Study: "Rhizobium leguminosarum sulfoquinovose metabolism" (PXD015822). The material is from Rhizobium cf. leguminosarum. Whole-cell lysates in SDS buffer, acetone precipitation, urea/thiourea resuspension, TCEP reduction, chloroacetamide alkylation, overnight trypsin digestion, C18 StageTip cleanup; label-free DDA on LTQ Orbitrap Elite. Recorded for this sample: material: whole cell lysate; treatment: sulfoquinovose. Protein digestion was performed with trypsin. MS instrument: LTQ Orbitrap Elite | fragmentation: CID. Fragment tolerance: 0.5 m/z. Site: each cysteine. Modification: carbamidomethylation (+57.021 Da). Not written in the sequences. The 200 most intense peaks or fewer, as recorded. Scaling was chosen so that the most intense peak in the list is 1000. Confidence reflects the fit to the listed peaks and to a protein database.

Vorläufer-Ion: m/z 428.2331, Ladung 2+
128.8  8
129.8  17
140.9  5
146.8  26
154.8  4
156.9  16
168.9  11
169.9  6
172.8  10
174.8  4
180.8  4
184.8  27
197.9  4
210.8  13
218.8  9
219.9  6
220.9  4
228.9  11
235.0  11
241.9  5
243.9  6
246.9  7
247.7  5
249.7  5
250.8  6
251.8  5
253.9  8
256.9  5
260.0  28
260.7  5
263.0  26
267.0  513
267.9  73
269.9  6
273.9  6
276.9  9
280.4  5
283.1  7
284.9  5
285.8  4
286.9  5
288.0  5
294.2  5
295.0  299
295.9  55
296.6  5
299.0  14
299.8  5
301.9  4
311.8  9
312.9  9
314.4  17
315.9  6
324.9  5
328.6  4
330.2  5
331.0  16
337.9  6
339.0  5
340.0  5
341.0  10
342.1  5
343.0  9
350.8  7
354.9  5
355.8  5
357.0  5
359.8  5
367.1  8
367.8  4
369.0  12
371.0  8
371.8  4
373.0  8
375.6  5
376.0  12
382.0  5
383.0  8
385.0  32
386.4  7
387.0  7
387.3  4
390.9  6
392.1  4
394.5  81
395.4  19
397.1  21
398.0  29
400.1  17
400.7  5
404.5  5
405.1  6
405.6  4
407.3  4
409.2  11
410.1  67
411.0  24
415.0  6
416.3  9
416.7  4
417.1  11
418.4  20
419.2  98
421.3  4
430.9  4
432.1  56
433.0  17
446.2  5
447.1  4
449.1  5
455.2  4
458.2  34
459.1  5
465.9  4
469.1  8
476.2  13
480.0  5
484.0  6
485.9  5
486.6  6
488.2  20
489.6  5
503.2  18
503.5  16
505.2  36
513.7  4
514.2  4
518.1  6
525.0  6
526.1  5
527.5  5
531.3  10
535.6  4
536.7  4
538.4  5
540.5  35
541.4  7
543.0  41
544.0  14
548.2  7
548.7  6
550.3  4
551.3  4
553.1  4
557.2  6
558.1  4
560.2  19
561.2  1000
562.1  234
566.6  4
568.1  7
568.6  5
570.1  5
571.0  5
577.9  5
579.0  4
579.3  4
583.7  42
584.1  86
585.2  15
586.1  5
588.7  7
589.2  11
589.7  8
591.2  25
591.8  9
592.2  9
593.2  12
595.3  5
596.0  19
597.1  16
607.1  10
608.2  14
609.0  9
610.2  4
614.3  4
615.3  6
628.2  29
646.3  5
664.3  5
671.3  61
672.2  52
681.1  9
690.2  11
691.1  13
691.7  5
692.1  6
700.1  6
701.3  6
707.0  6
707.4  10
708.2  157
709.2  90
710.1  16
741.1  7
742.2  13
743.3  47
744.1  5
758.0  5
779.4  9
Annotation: 146.8 y1 | 260.0 y2 | 432.1 y4 | 561.2 y5 | 708.2 y6 | 295.0 b2 | 267.0 a2 | 419.2 p-H2O++ | 433.0 y4 M+1 | 562.1 y5 M+1
Candidate: FFETALK
Chance of being right: 99%
Modifications: none; Formula: C42H62N8O11; Monoisotopic mass: 854.4538 Da; Measured neutral mass: 854.452 Da; Stretches of unproven order: T4-A5